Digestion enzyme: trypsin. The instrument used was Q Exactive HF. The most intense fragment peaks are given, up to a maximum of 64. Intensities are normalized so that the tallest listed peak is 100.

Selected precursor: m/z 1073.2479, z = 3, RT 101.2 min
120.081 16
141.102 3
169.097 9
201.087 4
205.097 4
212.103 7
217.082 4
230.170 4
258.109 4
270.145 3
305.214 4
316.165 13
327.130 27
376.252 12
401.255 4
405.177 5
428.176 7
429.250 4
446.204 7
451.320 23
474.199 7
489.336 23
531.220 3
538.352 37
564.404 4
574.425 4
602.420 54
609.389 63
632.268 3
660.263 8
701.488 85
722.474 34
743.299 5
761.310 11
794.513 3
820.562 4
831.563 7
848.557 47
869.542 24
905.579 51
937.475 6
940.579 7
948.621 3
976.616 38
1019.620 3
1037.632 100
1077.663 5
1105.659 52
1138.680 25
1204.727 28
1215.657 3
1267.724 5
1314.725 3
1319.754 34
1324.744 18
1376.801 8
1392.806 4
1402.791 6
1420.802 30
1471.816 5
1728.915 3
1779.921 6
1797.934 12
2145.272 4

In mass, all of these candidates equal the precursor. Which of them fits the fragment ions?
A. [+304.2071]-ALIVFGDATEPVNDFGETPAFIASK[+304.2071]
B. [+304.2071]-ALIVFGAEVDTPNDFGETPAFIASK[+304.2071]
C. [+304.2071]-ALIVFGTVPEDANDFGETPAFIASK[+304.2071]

B, sequence [+304.2071]-ALIVFGAEVDTPNDFGETPAFIASK[+304.2071].

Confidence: high, 99%
Fragment assignments: {"imm(F)": 120.081, "int. PA-CO": 141.102, "int. PA": 169.097, "int. AE": 201.087, "int. FG": 205.097, "int. PN": 212.103, "int. DT": 217.082, "int. GAE": 258.109, "int. TPA": 270.145, "tag ion": 305.214, "int. PAF": 316.165, "int. PND": 327.130, "b(1)": 376.252, "int. FGAE": 405.177, "int. DTPN": 428.176, "int. PAFI": 429.250, "y(1)": 451.320, "int. PNDF": 474.199, "b(2)": 489.336, "int. PNDFG": 531.220, "y(2)": 538.352, "a(3)": 574.425, "b(3)": 602.420, "y(3)": 609.389, "int. PNDFGE": 660.263, "b(4)": 701.488, "y(4)": 722.474, "a(5)": 820.562, "b(5)": 848.557, "y(5)": 869.542, "b(6)": 905.579, "y(6)": 940.579, "a(7)": 948.621, "b(7)": 976.616, "y(7)-H2O": 1019.620, "y(7)": 1037.632, "a(8)": 1077.663, "b(8)": 1105.659, "y(8)": 1138.680, "b(9)": 1204.727, "y(9)": 1267.724, "b(10)": 1319.754, "y(10)": 1324.744, "a(11)": 1392.806, "b(11)-H2O": 1402.791, "b(11)": 1420.802, "y(11)": 1471.816, "b(14)-H2O": 1728.915, "y(14)-H2O": 1779.921, "y(14)": 1797.934}